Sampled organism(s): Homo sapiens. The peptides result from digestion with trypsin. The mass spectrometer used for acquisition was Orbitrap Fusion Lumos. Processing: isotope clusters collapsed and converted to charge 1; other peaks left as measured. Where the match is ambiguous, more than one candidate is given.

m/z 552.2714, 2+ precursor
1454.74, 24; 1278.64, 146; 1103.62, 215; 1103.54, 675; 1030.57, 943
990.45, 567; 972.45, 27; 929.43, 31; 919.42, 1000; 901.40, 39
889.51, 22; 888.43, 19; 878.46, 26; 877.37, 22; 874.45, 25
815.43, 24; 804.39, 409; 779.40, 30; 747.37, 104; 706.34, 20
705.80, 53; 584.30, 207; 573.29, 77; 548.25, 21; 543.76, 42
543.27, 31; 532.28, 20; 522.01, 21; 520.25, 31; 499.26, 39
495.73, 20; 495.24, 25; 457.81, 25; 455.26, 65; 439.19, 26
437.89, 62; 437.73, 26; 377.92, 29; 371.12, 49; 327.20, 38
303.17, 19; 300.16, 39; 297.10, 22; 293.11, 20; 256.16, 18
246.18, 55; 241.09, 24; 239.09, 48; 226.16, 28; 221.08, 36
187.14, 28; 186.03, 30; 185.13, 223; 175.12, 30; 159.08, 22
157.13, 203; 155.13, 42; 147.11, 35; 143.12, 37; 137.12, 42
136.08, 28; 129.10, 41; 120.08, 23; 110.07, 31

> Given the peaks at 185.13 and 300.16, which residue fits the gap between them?
Between the peaks lies a gap of 115.03, matching aspartate (D), for which the residue mass is 115.03.

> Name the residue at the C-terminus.
R (arginine).

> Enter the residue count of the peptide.
Its length is 10 residues.

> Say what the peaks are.
256.16	y2 +AR[+10.0083]
327.20	y3 +A
455.26	y4 +Q
584.30	y5 +E
747.37	y6 +Y
804.39	y7 +G
990.45	y9 +AD
495.73	y9++
185.13	b2 +IA
300.16	b3 +D
520.25	b5 +GY
919.42	b9
972.45	y9-H2O
901.40	b9-H2O
157.13	a2
543.27	prec-H2O++
543.76	prec-NH3++
293.11	int. YE
136.08	Imm-Y

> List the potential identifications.
IADGYEQAAR[+10.0083]
How sure: confident, 99%

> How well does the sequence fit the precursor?
m/z (calc) = 552.2714; error = 0.0 ppm.

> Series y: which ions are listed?
y2, y3, y4, y5, y6, y7 and y9.

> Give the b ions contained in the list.
b2, b3, b5 and b9.